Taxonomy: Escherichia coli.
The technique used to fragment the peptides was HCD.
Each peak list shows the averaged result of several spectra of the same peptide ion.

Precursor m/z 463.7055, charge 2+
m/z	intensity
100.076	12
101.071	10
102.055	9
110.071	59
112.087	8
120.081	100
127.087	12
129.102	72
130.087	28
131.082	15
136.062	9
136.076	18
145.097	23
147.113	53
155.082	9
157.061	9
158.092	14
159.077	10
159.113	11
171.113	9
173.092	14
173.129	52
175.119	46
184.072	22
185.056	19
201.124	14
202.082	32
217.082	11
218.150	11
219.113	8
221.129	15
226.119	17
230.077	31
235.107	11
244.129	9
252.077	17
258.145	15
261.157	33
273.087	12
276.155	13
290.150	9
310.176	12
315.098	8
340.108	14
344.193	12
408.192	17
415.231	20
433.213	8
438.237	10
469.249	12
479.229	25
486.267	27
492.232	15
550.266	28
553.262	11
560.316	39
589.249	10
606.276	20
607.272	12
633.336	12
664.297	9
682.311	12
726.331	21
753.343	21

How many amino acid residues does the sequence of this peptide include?
Length: 8 residues.

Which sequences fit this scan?
NDFAAM[+15.9949]NK
Est. probability: 0.99

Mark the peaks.
147.113 -> y(1), 261.157 -> y(2), 408.192 -> y(3), 479.229 -> y(4), 550.266 -> y(5), 230.077 -> b(2), 129.102 -> y(1)-H2O, 130.087 -> y(1)-NH3, 244.129 -> y(2)-NH3, 344.193 -> y(3)-CH4SO, 415.231 -> y(4)-CH4SO, 486.267 -> y(5)-CH4SO, 633.336 -> y(6)-CH4SO, 202.082 -> a(2), 290.150 -> internal-FAA, 120.081 -> immonium F